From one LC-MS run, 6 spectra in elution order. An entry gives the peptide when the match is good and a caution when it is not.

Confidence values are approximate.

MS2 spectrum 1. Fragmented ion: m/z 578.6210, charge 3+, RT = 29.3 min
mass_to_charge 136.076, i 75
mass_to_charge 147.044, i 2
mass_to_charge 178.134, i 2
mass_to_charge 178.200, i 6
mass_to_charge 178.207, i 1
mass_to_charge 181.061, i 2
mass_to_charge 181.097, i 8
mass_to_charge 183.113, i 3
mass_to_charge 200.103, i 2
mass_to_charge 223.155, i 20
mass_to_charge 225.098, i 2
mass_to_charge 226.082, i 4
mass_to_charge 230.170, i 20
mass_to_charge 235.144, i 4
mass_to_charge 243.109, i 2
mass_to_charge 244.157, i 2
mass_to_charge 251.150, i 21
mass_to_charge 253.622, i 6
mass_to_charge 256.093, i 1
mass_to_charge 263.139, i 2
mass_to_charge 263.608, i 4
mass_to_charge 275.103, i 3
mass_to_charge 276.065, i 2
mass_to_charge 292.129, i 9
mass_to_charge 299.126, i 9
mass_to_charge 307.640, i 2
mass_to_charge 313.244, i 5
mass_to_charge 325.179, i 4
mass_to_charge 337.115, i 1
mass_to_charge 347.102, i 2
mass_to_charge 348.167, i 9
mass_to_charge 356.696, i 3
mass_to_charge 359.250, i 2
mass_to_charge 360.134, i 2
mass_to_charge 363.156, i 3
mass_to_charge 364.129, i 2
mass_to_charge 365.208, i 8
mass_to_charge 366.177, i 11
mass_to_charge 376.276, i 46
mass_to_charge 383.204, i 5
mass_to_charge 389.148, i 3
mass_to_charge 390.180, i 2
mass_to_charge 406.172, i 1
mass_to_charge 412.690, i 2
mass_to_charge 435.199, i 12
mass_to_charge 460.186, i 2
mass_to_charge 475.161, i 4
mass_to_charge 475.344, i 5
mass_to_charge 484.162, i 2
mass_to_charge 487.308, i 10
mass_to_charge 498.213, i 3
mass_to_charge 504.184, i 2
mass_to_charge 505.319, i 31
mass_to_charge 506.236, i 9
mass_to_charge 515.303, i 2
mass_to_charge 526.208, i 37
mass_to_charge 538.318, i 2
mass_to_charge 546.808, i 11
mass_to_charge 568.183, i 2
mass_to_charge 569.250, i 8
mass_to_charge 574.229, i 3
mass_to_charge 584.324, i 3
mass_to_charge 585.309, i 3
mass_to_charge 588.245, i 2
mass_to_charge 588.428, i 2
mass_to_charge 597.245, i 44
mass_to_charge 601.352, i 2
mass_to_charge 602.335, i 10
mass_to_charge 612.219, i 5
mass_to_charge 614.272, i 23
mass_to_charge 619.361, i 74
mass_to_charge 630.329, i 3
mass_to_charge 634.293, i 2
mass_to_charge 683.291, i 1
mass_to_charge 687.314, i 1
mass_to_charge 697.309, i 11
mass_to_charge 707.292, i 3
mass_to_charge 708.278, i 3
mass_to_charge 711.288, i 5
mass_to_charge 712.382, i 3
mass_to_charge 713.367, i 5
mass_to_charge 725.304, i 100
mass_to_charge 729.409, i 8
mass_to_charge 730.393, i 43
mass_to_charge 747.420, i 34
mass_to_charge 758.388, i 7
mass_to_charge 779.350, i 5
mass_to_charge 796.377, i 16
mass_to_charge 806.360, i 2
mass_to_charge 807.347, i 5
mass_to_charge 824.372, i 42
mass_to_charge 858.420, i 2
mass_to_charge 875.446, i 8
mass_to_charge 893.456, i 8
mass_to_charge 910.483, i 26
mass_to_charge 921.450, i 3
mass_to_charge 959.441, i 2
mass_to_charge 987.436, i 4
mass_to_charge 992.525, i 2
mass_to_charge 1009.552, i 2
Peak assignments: no assignments
Proposed sequence: none found

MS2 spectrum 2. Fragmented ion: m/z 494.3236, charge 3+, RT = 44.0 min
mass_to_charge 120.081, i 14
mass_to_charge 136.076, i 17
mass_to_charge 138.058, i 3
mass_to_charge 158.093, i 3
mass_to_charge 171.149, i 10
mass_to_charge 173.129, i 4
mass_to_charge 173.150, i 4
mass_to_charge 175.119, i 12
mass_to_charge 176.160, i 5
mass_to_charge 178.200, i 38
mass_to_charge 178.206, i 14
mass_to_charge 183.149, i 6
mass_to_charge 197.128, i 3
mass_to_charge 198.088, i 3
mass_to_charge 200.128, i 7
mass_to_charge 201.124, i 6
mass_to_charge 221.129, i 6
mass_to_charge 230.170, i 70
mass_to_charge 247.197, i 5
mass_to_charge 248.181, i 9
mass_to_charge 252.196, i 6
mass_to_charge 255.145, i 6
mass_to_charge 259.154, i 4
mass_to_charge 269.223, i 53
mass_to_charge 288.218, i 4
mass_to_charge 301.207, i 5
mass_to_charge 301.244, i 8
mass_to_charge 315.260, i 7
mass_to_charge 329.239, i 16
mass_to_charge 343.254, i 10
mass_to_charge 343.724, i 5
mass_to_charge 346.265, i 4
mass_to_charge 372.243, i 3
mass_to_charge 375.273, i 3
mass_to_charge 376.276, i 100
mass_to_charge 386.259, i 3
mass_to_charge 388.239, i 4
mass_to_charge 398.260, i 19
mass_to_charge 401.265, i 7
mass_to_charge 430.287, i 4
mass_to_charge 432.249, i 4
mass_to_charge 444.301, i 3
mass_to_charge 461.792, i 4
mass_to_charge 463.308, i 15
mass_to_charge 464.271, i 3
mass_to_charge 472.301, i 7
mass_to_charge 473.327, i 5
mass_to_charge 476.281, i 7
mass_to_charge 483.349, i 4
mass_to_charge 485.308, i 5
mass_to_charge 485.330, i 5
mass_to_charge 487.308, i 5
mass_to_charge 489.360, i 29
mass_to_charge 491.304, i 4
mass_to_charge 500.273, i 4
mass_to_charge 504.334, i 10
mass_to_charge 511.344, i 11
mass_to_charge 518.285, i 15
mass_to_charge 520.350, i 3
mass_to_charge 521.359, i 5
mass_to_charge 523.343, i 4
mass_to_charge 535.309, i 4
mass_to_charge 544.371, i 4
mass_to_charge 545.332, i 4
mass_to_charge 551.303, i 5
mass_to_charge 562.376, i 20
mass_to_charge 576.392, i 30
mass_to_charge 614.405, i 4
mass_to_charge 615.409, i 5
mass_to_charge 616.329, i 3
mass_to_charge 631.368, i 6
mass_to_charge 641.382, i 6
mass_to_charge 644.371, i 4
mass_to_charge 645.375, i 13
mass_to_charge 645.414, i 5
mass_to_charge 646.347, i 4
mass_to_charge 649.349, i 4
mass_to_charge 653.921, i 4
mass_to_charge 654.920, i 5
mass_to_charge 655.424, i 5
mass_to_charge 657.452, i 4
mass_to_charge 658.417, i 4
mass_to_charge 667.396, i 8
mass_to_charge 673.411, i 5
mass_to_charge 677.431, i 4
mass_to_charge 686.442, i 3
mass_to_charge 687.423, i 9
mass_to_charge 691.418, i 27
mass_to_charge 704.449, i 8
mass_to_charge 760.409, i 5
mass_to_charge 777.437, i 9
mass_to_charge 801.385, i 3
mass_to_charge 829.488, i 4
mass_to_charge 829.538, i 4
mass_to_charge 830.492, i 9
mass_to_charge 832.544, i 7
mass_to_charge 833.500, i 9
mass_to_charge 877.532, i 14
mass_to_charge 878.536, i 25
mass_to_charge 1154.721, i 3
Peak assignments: no assignments
Proposed sequence: no reliable match

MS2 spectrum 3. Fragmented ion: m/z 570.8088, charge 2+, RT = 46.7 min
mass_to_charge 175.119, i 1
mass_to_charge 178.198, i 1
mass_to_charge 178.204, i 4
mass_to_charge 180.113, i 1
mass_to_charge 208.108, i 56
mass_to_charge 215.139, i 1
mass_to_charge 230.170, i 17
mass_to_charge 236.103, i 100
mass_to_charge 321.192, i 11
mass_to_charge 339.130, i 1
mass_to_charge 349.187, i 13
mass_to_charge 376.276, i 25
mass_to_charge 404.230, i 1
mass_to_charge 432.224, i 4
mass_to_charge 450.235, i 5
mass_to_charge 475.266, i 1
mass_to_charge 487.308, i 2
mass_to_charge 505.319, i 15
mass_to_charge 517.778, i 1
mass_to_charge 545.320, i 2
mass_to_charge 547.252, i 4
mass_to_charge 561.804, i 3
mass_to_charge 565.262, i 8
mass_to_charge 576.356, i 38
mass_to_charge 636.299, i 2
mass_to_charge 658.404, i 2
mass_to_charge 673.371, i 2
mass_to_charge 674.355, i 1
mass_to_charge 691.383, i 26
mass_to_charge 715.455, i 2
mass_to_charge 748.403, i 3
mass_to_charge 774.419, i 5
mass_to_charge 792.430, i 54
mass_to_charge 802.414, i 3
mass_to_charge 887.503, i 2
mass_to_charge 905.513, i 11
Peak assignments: no assignments
Proposed sequence: unassigned

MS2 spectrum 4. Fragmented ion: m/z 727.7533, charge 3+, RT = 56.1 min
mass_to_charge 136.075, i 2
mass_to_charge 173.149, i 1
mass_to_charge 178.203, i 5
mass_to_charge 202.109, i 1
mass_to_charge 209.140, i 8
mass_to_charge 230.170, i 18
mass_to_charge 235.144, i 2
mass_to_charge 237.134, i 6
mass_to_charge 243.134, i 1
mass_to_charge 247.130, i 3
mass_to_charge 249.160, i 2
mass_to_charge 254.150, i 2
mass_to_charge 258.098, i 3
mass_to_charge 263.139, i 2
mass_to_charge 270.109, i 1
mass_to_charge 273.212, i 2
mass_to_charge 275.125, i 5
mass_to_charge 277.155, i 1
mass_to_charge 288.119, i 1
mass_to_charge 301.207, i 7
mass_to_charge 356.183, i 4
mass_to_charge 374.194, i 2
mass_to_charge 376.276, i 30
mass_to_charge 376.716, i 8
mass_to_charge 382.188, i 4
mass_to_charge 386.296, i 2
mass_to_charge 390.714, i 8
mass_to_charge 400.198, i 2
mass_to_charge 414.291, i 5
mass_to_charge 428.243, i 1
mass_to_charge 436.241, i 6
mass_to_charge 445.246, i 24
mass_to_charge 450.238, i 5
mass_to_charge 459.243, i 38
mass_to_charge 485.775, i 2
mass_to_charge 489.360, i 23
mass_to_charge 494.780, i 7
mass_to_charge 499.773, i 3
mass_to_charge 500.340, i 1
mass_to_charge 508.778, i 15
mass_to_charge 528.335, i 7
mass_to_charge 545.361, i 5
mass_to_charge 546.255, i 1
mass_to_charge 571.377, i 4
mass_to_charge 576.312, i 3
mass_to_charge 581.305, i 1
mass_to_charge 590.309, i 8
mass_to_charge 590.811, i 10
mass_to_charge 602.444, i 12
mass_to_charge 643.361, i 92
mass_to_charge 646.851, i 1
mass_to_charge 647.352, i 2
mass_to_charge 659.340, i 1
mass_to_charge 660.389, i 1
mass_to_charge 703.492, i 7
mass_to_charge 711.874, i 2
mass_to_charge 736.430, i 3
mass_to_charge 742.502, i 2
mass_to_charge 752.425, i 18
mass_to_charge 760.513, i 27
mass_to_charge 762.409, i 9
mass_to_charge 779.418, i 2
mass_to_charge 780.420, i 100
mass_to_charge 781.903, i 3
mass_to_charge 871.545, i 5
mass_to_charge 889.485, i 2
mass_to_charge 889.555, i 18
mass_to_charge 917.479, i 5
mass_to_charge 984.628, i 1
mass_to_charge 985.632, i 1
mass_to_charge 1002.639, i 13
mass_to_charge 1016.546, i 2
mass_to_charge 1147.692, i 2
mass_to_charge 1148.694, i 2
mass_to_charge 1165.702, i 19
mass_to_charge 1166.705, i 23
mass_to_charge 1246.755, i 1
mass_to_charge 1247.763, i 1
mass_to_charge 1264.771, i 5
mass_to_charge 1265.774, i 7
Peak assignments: no assignments
Proposed sequence: no reliable match

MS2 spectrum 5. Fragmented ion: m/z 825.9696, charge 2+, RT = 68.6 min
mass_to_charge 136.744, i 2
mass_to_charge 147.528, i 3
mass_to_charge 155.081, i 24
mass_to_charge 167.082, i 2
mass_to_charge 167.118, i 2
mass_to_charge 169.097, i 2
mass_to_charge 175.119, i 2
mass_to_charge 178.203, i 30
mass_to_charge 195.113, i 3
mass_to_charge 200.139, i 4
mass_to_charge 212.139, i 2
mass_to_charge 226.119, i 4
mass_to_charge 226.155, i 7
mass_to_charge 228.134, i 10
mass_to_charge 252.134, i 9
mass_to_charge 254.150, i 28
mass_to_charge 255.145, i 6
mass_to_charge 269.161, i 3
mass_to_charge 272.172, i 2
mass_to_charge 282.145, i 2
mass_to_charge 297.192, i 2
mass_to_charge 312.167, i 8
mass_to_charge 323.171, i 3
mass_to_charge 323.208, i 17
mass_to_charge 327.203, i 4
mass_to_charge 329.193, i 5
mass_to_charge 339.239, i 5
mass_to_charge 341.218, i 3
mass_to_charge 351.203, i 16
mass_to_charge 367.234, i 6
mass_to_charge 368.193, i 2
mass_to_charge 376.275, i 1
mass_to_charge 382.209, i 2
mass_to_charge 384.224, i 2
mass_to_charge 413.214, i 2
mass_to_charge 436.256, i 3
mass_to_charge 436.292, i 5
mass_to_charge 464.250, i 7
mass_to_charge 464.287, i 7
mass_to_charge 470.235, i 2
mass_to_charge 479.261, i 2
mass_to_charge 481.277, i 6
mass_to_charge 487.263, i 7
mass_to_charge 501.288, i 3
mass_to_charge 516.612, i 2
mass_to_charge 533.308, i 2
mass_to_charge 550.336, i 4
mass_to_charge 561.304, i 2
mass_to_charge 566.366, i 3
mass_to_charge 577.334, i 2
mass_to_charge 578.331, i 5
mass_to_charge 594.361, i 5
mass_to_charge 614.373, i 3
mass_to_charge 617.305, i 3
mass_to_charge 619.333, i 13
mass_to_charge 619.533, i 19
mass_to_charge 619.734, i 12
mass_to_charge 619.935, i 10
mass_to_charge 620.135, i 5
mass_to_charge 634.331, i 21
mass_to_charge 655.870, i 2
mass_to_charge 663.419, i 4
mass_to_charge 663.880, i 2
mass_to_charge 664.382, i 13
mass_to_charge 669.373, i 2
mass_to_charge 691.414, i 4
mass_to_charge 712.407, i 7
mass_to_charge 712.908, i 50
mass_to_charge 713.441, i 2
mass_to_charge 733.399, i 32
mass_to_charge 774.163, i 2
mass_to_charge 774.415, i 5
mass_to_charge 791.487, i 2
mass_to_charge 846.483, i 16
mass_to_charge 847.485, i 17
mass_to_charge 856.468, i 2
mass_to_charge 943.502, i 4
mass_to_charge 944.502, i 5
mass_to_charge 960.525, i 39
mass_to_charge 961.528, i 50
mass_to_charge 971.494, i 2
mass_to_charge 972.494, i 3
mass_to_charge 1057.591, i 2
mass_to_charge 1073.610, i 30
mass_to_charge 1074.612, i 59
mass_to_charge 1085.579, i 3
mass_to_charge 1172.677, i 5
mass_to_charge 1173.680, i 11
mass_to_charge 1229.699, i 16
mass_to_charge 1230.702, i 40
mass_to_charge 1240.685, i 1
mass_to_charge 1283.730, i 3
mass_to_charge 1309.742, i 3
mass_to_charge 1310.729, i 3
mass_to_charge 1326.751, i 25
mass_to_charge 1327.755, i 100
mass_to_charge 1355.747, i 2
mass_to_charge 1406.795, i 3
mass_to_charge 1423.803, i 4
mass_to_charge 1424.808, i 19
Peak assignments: no assignments
Proposed sequence: no confident match

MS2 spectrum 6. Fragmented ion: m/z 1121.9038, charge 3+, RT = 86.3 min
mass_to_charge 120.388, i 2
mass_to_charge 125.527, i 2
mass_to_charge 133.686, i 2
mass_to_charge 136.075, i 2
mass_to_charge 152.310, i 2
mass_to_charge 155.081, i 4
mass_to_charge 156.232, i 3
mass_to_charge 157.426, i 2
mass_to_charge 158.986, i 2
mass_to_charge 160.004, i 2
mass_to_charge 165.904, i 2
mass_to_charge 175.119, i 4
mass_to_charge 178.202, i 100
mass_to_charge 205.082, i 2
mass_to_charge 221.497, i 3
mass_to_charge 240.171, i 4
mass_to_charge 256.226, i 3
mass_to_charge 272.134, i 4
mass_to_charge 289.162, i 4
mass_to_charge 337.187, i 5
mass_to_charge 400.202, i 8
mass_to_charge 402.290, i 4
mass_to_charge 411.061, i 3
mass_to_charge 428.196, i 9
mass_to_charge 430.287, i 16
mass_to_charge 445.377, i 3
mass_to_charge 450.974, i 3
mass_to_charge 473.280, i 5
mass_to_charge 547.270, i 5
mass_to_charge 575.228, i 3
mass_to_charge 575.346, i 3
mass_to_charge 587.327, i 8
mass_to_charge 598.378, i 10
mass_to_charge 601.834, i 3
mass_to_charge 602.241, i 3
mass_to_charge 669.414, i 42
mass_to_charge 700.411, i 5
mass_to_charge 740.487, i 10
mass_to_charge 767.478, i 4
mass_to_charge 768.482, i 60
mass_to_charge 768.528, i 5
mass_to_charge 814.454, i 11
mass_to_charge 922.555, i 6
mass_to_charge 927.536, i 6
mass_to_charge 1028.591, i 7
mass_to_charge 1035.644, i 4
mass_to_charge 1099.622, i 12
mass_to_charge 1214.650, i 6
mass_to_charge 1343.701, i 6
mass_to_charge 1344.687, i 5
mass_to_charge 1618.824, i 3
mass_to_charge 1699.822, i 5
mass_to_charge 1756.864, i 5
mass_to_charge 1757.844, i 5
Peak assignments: no assignments
Proposed sequence: none found
Seems to contain ions of: (tmt)-TVPAAVPGIC(cam)FLSGGM(ox)SEEDATLNLNAINR, charge 3, m/z 1121.57; its peaks: y1 175.12, y2 289.16, b2 430.29, y4 473.28, y5 587.33, b4 598.38, b5 669.41, y6 700.41, b6 768.48, y7 814.45, b8 922.56, y8 927.54, y9 1028.59, b9 1035.64, y10 1099.62, y11 1214.65

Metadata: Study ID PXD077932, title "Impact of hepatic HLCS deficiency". The sample comes from Mus musculus. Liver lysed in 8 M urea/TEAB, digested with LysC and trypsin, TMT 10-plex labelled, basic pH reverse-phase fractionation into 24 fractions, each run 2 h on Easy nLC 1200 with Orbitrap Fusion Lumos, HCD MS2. Recorded for this sample: run type: fraction series; material: liver; genotype: Hlcs floxed; time: 24 h fasted; tmt mix: eGFP-injected control and iCre-injected Hlcs liver knockout; fraction: 7. Cleavage enzyme: trypsin. Acquisition: HCD on Orbitrap Fusion Lumos.